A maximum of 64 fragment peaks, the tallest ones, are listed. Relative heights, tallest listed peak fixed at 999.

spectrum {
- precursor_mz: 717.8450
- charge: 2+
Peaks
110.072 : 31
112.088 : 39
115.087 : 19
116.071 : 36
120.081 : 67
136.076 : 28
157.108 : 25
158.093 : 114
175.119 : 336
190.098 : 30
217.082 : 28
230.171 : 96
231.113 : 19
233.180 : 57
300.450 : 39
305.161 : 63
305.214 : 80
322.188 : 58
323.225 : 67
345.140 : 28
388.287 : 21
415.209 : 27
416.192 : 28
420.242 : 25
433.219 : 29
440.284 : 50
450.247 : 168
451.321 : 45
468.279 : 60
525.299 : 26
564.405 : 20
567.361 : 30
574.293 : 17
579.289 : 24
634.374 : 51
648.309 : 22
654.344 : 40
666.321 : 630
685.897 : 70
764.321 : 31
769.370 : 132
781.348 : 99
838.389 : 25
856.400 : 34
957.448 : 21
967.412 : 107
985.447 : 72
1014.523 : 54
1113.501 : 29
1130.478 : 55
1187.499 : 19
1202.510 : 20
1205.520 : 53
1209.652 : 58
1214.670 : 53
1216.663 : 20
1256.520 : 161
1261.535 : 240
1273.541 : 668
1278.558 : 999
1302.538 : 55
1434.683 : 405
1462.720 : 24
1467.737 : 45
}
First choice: [+304.2071]-YGEDSEQFR
Reliability: 99%
Mass error: +0.5 ppm | Backbone bonds with an ion: 8 of 8 | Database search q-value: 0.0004 | Taxon: Homo sapiens | Order taken from the database: none
Ions assigned: imm R-NH3 at 112.088, imm F at 120.081, imm Y at 136.076, y1-H2O at 157.108, y1-NH3 at 158.093, y1 at 175.119, y2-NH3 at 305.161, tag ion at 305.214, y2 at 322.188, internal SEQ at 345.140, y3-NH3 at 433.219, a1 at 440.284, y3 at 450.247, b1 at 468.279, b2 at 525.299, y4 at 579.289, y5-H2O at 648.309, b3 at 654.344, y5 at 666.321, y6-NH3 at 764.321, b4 at 769.370, y6 at 781.348, b5-H2O at 838.389, b5 at 856.400, a6 at 957.448, y8 at 967.412, b6 at 985.447, b7 at 1113.501, p at 1434.683

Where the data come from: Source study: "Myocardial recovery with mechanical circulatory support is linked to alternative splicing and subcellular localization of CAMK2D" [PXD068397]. Taxon: Homo sapiens. Enzymatic digestion was performed using trypsin. Note that the instrument was Q Exactive HF-X. Multiply charged fragments may be listed at their singly charged m/z, since the data were charge-deconvoluted.